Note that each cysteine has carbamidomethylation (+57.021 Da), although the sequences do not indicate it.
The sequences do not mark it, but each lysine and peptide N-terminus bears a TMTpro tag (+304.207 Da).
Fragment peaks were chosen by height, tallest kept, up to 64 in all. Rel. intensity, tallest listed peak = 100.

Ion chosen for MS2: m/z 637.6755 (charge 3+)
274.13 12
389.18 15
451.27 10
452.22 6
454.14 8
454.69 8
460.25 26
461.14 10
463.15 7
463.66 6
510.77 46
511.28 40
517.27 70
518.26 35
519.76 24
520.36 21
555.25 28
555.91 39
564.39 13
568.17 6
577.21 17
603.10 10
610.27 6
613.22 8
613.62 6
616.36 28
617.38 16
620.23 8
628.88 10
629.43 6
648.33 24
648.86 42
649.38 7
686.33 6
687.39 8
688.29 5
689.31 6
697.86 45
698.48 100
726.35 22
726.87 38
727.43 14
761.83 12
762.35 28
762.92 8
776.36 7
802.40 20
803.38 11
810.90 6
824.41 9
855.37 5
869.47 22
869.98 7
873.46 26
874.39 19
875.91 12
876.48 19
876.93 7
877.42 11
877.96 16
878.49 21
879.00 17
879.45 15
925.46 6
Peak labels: 274.13 is y2 +VR, 389.18 is y3 +D, 460.25 is y4 +A, 517.27 is y5 +G, 616.36 is y6 +V, 687.39 is y7 +A, 802.40 is y8 +D, 873.46 is y9 +A, 824.41 is b5, 925.46 is b6 +T, 555.25 is b8(2+) +LA, 648.33 is b10(2+) +DA, 697.86 is b11(2+) +V, 726.87 is b12(2+) +G, 761.83 is b13(2+) +A, 461.14 is y4 M+1, 803.38 is y8 M+1, 874.39 is y9 M+1
Best match: TSPYATLADAVGADVR
Confidence: strong, 90%
Alternatives: nothing close
Modified residues: only the fixed ones
Theoretical neutral mass: 1910.0070 Da
Error: -1.2 ppm
Backbone bonds with an ion: 10 of 15
From protein: Dihydroorotate dehydrogenase (quinone) (pyrD, A0A291Q438)
Protein's organism: Streptomyces formicae
Observed mass: 1910.005 Da

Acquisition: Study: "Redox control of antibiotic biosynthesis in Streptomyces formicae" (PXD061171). Species of origin: Streptomyces formicae. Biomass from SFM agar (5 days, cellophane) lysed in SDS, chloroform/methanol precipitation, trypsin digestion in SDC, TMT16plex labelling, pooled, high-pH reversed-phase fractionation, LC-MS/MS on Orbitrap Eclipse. enzyme=trypsin. Data were collected with CID fragmentation on Orbitrap Eclipse. Fragment tolerance: 0.5 m/z.